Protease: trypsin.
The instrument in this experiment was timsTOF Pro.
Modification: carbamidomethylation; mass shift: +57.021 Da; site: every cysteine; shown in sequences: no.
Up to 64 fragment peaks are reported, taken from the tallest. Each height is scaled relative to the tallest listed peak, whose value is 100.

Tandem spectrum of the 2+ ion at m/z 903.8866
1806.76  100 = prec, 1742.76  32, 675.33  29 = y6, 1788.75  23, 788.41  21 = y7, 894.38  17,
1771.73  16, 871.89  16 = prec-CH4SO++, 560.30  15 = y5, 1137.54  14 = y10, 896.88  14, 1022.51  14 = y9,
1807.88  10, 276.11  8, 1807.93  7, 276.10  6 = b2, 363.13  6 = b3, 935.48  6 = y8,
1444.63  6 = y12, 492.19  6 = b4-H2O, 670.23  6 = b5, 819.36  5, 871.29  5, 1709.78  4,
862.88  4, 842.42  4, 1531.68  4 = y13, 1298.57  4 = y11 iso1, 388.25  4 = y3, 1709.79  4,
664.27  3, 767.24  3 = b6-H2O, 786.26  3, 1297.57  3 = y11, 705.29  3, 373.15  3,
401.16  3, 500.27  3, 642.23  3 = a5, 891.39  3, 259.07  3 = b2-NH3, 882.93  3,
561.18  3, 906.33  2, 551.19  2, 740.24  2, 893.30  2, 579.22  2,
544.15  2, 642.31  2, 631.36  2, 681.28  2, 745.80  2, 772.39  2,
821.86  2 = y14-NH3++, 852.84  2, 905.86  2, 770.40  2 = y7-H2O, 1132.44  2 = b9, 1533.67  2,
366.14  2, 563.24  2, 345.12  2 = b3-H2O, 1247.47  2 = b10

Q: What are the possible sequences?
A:
  M[+15.9949]QSFCDSFLDGDLQK (confidence 0.99)

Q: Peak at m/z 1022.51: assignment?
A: m/z 1022.51 is due to y9, that is, the last 9 residues (SFLDGDLQK), charge 1+.

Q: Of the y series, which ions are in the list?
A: y3, y5, y6, y7, y8, y9, y10, y11, y12 and y13.

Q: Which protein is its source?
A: Endoplasmic reticulum resident protein 27 (erp27, A0A6P6P5Y3, Carassius auratus), residues 229 to 243.

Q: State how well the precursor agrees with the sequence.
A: The calculated m/z equals 903.8873; accordingly, the error equals -0.8 ppm.